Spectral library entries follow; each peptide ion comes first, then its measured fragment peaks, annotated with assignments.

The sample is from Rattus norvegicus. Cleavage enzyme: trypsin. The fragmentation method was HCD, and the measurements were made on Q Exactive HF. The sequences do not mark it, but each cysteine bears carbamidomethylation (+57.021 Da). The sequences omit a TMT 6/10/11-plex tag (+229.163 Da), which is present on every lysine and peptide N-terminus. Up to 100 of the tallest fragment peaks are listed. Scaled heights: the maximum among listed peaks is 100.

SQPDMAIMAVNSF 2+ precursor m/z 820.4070
101.071 [5][immonium Q]  104.053 [38][immonium M]  110.072 [10]  120.081 [48][immonium F]
136.076 [75]  143.118 [5]  157.061 [5]  166.086 [7][y1]
169.098 [7]  171.113 [5]  174.088 [12]  175.119 [6]
187.108 [5]  202.083 [29]  207.113 [7]  214.119 [9]
216.134 [7]  216.826 [12]  217.134 [7]  230.171 [29][tag ion]
235.108 [16][y2-H2O]  235.144 [6]  245.132 [8]  248.181 [13]
253.119 [13][y2]  263.103 [26]  263.139 [5]  301.152 [4][int VNS]
304.130 [7]  316.169 [4][int MAI]  334.140 [19]  343.255 [12]
349.152 [16][y3-H2O]  350.135 [15][y3-NH3]  362.172 [18]  367.161 [6][y3]
373.203 [7]  376.276 [34]  394.694 [18]  397.208 [14]
407.711 [46]  416.716 [14]  430.214 [53]  431.208 [5]
435.750 [6]  445.262 [19][b2]  447.295 [7]  448.279 [10]
449.206 [13][y4-NH3]  457.246 [67]  458.241 [6]  466.251 [13]
473.330 [26]  486.756 [46]  504.335 [15]  520.240 [7][y5-NH3]
539.786 [8]  545.315 [5]  552.278 [9]  569.353 [8]
586.275 [10]  588.294 [5]  588.798 [5]  602.370 [5]
617.420 [7]  657.342 [23][b4]  665.379 [4]  667.815 [4]
674.360 [15]  691.423 [7]  704.452 [9]  745.395 [25]
756.528 [9]  773.442 [45]  788.377 [20][b5]  811.456 [8]
811.947 [5]  814.417 [49]  816.435 [6]  831.426 [7][a6]
832.427 [50]  836.505 [6]  859.420 [100][b6]  913.487 [19]
931.496 [39]  941.542 [8]  942.529 [4]  944.511 [6][a7]
962.547 [7]  972.503 [66][b7]  1015.594 [11]  1078.576 [5]
1103.546 [25][b8]  1105.564 [6]  1169.633 [6]  1174.585 [28][b9]
1178.617 [5]  1193.593 [14]  1264.629 [26]  1273.657 [9][b10]
Probability: 99%